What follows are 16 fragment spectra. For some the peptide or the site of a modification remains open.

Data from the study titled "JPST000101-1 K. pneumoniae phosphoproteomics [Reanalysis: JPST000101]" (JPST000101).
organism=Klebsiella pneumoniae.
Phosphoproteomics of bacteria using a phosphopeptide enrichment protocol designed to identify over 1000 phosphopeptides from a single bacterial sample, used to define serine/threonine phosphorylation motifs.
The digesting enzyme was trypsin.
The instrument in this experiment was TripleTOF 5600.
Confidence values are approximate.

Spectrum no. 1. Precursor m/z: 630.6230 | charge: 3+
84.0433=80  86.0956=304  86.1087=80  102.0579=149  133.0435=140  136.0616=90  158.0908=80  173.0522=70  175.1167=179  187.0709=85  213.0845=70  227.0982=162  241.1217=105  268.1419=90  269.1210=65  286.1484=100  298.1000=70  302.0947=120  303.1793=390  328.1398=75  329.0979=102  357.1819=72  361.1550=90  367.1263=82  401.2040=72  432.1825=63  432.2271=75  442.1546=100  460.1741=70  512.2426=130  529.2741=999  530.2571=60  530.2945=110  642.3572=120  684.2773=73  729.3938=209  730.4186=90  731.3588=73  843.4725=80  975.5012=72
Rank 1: DGETGIEEGC[+57.0215]LSIPEQR, probability 0.99
Precursor error: -0.1 ppm
Annotation:
84.0433 → imm. E-H2O
86.0956 → imm. L/I
133.0435 → imm. C(cam)
158.0908 → y(1)-NH3
175.1167 → y(1)
187.0709 → internal-GE
286.1484 → y(2)-NH3
302.0947 → b(3)
303.1793 → y(2)
361.1550 → internal-C[+57.0215]LS
401.2040 → internal-ETGI
432.2271 → y(3)
442.1546 → b(5)-H2O
460.1741 → b(5)
512.2426 → y(4)-NH3
529.2741 → y(4)
530.2571 → y(9)²⁺
642.3572 → y(5)
684.2773 → b(7)-H2O
729.3938 → y(6)

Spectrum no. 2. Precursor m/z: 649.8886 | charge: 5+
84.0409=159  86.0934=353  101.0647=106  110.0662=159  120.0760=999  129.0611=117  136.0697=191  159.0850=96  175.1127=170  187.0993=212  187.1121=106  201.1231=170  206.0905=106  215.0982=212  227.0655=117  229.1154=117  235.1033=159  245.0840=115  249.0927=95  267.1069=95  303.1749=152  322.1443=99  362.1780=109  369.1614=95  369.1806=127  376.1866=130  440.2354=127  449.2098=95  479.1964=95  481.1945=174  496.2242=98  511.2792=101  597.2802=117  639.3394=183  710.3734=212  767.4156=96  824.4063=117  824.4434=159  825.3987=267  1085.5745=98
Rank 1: QTHEQSYSQQDFDDIFSSMFGQQAHQR, probability 0.60
Annotation:
303.1749 → y(2)
440.2354 → y(3)
479.1964 → b(4)-NH3
496.2242 → b(4)
511.2792 → y(4)
639.3394 → y(5)
824.4063 → y(7)

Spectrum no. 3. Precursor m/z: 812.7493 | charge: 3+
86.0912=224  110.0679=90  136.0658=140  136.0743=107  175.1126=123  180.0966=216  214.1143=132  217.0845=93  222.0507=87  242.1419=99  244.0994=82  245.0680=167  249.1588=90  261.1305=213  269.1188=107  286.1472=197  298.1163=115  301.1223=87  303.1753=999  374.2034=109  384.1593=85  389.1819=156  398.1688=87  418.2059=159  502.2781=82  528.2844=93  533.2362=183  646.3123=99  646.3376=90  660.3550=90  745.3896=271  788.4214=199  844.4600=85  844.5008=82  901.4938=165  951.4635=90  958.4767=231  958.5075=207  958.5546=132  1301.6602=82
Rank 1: LM[+15.9949]LQSAQYIADEVGGVVLDDQR, probability 0.99
Precursor error: +10.6 ppm
Annotation:
136.0743 → imm. Y
261.1305 → b(2)
286.1472 → y(2)-NH3
303.1753 → y(2)
374.2034 → b(3)
418.2059 → y(3)
502.2781 → b(4)
533.2362 → y(4)
646.3123 → y(5)
660.3550 → b(6)
745.3896 → y(6)
844.4600 → y(7)
901.4938 → y(8)
951.4635 → b(8)
958.5075 → y(9)
1301.6602 → y(12)

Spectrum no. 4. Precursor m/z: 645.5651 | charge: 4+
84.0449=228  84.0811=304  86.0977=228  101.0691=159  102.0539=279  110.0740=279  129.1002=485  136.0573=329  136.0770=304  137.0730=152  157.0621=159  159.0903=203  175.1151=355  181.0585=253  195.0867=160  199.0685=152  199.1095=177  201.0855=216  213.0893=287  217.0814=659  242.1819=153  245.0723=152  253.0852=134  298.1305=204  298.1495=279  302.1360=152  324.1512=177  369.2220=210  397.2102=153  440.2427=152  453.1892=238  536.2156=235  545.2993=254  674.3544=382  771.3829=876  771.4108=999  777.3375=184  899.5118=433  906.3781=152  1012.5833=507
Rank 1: DEQGVWHGEETEAVLKPEAVAER, probability 0.90
Precursor error: +0.5 ppm
Annotation:
84.0449 → imm. E-H2O
84.0811 → imm. K-NH3
86.0977 → imm. L/I
110.0740 → imm. H
159.0903 → imm. W
217.0814 → a(2)
245.0723 → b(2)
302.1360 → internal-TEA
397.2102 → internal-PEAV
545.2993 → y(5)
674.3544 → y(6)
771.4108 → y(7)
899.5118 → y(8)
1012.5833 → y(9)

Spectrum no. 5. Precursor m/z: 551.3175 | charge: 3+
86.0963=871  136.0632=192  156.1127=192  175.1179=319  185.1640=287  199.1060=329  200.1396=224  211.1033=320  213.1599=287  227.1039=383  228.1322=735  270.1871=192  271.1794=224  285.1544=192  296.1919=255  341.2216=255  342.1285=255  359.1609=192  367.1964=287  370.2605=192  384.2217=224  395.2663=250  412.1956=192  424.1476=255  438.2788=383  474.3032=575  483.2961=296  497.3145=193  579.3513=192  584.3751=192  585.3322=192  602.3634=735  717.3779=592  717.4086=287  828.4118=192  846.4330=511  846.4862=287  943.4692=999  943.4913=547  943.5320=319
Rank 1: INLVGVIPEDQSVLR, probability 0.99
Precursor error: +0.1 ppm
Annotation:
86.0963 → imm. L/I
175.1179 → y(1)
185.1640 → internal-LV-CO
199.1060 → internal-PE-CO
200.1396 → a(2)
213.1599 → internal-LV
227.1039 → internal-PE
228.1322 → b(2)
271.1794 → y(2)-NH3
341.2216 → b(3)
342.1285 → internal-PED
384.2217 → internal-NLVG
474.3032 → y(4)
497.3145 → b(5)
579.3513 → b(6)-NH3
585.3322 → y(5)-NH3
602.3634 → y(5)
717.3779 → y(6)
828.4118 → y(7)-H2O
846.4330 → y(7)
943.4913 → y(8)

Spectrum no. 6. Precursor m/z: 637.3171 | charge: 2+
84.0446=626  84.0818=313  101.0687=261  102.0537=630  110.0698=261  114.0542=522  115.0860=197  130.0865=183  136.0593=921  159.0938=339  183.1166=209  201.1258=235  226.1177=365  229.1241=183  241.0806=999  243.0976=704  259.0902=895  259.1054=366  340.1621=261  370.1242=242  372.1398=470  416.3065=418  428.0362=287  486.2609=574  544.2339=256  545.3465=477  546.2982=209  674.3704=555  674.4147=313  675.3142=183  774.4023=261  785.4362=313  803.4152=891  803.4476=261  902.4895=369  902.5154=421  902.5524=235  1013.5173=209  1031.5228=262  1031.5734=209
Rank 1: [+42.0106]-AEKARNGDWGK, probability 0.45; or NEQNNIVTVDK, probability 0.05
Annotation for the first candidate:
84.0446 → imm. E-H2O
84.0818 → imm. K-NH3
102.0537 → imm. E
114.0542 → b(1)
130.0865 → y(1)-NH3
159.0938 → imm. W
243.0976 → b(2)
1013.5173 → y(9)-H2O
1031.5228 → y(9)

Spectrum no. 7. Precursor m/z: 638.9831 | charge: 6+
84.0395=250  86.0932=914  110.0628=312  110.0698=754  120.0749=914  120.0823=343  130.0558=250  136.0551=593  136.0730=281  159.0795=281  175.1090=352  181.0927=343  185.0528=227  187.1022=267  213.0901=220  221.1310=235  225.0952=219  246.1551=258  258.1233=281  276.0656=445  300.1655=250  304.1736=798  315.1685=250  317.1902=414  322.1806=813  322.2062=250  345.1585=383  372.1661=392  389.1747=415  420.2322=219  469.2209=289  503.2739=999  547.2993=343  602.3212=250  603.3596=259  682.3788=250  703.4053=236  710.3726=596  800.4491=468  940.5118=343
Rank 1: AIHPQYLAQQISHFADEDAIFTC[+57.0215]DVGTPTVWAAR, probability 0.60
Annotation:
110.0698 → imm. H
120.0823 → imm. F
136.0730 → imm. Y
246.1551 → y(2)
300.1655 → y(3)-NH3
304.1736 → b(3)-H2O
317.1902 → y(3)
372.1661 → internal-SHF
503.2739 → y(4)
547.2993 → b(5)
710.3726 → b(6)
800.4491 → y(7)
940.5118 → y(9)-H2O

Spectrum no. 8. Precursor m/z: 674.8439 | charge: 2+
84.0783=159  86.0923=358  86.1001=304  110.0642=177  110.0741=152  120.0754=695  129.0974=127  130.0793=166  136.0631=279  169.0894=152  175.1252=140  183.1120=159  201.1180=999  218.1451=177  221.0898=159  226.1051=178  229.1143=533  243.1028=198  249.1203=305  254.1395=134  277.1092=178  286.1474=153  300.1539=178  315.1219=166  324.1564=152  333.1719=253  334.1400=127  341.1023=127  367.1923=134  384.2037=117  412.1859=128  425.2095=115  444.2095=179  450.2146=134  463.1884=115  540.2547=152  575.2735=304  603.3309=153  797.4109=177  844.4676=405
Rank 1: DLFEGLVNQDAK, probability 0.90
Precursor error: +4.6 ppm
Annotation:
229.1143 → b(2)
333.1719 → y(3)
444.2095 → y(4)-NH3
575.2735 → y(5)
844.4676 → y(8)

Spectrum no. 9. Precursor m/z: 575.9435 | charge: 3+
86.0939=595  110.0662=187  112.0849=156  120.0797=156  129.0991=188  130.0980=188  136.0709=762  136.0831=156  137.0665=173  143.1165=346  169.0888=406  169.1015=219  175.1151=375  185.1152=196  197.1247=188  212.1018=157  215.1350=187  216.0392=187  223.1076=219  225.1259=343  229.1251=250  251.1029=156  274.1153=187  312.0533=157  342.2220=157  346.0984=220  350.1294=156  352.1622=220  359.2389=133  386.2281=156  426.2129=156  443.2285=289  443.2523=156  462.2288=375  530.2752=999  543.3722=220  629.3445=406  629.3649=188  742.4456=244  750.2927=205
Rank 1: LDDDYQYALVSGPNR, probability 0.90
Precursor error: +4.7 ppm
Annotation:
86.0939 → imm. L/I
426.2129 → y(4)-NH3
443.2285 → y(4)
530.2752 → y(5)
629.3445 → y(6)
750.2927 → b(6)

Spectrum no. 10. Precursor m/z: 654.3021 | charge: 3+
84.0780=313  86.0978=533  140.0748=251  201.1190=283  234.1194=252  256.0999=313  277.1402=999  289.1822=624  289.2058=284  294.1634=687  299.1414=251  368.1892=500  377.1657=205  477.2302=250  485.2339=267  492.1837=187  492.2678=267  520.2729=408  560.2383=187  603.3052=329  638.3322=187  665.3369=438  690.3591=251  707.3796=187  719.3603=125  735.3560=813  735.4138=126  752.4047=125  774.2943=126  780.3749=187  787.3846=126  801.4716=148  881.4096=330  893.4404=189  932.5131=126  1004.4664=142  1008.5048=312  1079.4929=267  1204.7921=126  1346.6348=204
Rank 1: HRPETNM[+15.9949]ADLDNFDAAK, probability 0.90
Precursor error: +5.1 ppm
Annotation:
86.0978 → imm. L/I
277.1402 → b(2)-NH3
289.1822 → y(3)
294.1634 → b(2)
492.2678 → a(4)
520.2729 → b(4)
603.3052 → b(5)-H2O
665.3369 → y(6)
735.3560 → b(6)
893.4404 → y(8)
1079.4929 → y(10)

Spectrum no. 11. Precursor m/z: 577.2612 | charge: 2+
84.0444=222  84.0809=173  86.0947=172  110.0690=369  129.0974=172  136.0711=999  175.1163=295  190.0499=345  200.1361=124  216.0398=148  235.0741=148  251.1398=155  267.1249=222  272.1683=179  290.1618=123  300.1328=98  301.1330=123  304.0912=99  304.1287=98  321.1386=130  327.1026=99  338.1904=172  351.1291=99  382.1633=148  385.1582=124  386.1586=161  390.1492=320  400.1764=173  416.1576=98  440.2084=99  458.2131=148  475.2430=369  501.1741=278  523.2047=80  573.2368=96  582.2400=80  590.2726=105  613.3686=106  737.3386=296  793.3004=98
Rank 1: [+42.0106]-M[+15.9949]NIFDHYR, probability 0.99
Precursor error: +4.9 ppm
Annotation:
86.0947 → imm. L/I
110.0690 → imm. H
175.1163 → y(1)
190.0499 → b(1)
304.0912 → b(2)
458.2131 → y(3)-NH3
475.2430 → y(3)
573.2368 → y(4)-NH3
590.2726 → y(4)
737.3386 → y(5)

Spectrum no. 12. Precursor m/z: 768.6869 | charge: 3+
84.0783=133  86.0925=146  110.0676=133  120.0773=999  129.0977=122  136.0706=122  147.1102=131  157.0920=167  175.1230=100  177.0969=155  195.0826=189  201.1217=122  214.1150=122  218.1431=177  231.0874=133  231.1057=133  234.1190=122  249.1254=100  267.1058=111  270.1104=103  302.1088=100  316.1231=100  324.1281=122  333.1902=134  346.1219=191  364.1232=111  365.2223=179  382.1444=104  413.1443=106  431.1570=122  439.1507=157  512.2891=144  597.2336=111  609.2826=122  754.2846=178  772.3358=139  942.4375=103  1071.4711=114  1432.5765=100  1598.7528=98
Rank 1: VGGFTEDYGLGHEDWEFFAK, probability 0.90
Precursor error: +9.4 ppm
Annotation:
147.1102 → y(1)
201.1217 → y(2)-NH3
214.1150 → b(3)
365.2223 → y(3)
512.2891 → y(4)
942.4375 → y(7)
1071.4711 → y(8)
1598.7528 → y(13)

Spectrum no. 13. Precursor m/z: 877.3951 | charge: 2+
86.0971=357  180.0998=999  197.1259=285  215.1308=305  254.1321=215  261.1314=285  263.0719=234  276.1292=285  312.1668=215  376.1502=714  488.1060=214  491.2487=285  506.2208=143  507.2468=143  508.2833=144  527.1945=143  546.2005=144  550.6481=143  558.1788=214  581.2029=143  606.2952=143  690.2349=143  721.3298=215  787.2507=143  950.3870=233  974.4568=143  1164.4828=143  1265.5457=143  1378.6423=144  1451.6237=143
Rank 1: LM[+15.9949]DLTTLNDDDTNEK, probability 0.90
Precursor error: +1.9 ppm
Annotation:
86.0971 → imm. L/I
261.1314 → b(2)
376.1502 → b(3)
491.2487 → y(4)
950.3870 → y(8)
1164.4828 → y(10)
1265.5457 → y(11)
1378.6423 → y(12)

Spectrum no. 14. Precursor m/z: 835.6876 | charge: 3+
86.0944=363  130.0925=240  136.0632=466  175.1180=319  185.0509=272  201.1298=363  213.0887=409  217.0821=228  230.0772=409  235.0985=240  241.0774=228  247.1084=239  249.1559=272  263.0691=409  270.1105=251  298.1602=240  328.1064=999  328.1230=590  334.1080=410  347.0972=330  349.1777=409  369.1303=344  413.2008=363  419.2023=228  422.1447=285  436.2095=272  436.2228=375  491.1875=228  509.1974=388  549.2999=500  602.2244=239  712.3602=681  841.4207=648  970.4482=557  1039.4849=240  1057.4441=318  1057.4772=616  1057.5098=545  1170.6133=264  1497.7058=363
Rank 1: DNC[+57.0215]ADM[+15.9949]ALTPDDISEEYISSSR, probability 0.90
Precursor error: +3.6 ppm
Annotation:
86.0944 → imm. L/I
175.1180 → y(1)
230.0772 → b(2)
334.1080 → internal-ADM[+15.9949]
349.1777 → y(3)
436.2095 → y(4)
549.2999 → y(5)
712.3602 → y(6)
970.4482 → y(8)
1039.4849 → y(9)-H2O
1057.4772 → y(9)

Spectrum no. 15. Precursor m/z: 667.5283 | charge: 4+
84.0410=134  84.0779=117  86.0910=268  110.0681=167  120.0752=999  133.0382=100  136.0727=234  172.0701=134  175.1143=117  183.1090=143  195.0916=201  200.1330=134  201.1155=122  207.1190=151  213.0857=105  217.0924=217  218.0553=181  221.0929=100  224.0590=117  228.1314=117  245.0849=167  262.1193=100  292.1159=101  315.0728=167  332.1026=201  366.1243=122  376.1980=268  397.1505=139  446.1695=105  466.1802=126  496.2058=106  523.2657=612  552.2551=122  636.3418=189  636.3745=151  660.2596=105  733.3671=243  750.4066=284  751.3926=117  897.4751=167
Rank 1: NGC[+57.0215]GFSFGDGC[+57.0215]HGSDSQFNLFNSR, probability 0.90
Precursor error: +6.7 ppm
Annotation:
172.0701 → b(2)
315.0728 → b(3)-NH3
332.1026 → b(3)
376.1980 → y(3)
397.1505 → internal-HGSD
523.2657 → y(4)
636.3418 → y(5)
733.3671 → y(6)-NH3
897.4751 → y(7)

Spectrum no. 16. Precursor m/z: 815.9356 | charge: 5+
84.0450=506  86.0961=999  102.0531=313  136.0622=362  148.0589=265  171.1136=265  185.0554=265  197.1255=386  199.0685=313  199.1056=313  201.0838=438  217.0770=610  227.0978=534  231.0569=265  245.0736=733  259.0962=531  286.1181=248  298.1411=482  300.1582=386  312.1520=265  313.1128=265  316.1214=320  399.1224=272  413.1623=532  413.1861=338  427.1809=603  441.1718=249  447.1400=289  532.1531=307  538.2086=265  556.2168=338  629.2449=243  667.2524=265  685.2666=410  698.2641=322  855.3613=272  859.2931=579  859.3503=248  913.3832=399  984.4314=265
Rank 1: VAEPVDDEELDAIDGSAAEGDDDIAPEADTDDDIAEDEE, probability 0.60
Annotation:
84.0450 → imm. E-H2O
86.0961 → imm. L/I
148.0589 → y(1)
171.1136 → b(2)
259.0962 → y(2)-H2O
300.1582 → b(3)
855.3613 → b(8)
984.4314 → b(9)